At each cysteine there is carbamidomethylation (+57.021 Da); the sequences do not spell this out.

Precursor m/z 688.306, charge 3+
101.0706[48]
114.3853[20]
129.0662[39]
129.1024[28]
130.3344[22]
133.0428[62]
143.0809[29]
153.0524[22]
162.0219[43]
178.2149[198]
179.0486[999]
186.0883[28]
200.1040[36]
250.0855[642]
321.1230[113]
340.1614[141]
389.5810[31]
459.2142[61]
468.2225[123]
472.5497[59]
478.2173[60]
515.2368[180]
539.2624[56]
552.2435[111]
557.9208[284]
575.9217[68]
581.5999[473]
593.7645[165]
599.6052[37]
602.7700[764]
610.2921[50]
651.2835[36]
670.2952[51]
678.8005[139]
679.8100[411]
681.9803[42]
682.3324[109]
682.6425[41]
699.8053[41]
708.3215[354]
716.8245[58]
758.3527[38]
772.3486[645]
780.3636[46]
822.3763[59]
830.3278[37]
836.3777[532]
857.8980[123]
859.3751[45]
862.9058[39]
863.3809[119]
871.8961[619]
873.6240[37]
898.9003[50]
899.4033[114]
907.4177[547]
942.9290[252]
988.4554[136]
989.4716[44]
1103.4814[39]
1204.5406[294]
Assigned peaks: [(179.0486, "y1"), (250.0855, "y2"), (321.1230, "y3"), (859.3751, "y9"), (780.3636, "b8"), (459.2142, "b9++"), (988.4554, "b10"), (1204.5406, "b12"), (602.7700, "b12++"), (679.8100, "b14++"), (708.3215, "b15++"), (772.3486, "b16++"), (836.3777, "b17++"), (871.8961, "b18++"), (907.4177, "b19++"), (942.9290, "b20++"), (899.4033, "b9-H2O"), (593.7645, "b12-H2O++"), (699.8053, "b15-NH3++"), (863.3809, "b18-NH3++"), (898.9003, "b19-NH3++"), (143.0809, "internal-AA"), (186.0883, "internal-GQ"), (200.1040, "internal-QA"), (340.1614, "internal-PGGQ"), (468.2225, "internal-PGGQQ"), (539.2624, "internal-PGGQQA"), (101.0706, "imm Q"), (133.0428, "imm C(cam)"), (989.4716, "b10 iso1")]
Peptide matches:
1. RGSYGSTAHASEPGGQQAAAC - 99%
Modified residues: only the fixed ones | Formula: C82H127N29O32S | Theoretical neutral mass: 2061.8923 Da | Backbone bonds with an ion: 11 of 20 | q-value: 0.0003 | Peptide ends: one end was not made by the enzyme | Order taken from the database: R1-A8, S11-E12, P13-G14

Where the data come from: Instrument: Orbitrap Fusion ETD (fragmentation by HCD). The peptides are synthetic standards.